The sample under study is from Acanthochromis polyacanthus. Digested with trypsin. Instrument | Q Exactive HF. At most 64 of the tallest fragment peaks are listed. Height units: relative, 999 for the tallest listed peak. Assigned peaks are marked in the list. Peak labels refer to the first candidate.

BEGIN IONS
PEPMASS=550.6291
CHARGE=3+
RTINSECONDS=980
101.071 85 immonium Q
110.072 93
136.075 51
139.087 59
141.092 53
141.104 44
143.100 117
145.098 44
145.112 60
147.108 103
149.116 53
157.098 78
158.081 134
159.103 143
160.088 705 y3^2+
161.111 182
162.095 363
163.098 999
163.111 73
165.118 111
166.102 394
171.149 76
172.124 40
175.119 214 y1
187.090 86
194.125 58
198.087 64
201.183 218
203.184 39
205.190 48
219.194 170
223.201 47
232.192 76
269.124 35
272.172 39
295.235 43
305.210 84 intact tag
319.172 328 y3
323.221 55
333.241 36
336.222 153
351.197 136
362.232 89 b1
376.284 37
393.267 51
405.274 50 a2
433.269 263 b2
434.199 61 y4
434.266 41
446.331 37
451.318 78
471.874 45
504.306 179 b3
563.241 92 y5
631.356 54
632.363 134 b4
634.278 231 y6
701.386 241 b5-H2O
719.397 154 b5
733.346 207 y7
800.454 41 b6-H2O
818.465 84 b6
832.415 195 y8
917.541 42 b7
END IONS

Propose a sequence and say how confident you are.
(itraq8)-GAAQSVVVAEDGSR
Reliability: 99%
Other candidates: none

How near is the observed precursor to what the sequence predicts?
Calculation gives m/z 550.6302, hence an error of -2.0 ppm.

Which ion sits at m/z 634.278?
At m/z 634.278: y6, corresponding to the last 6 residues (AEDGSR), charge 1+.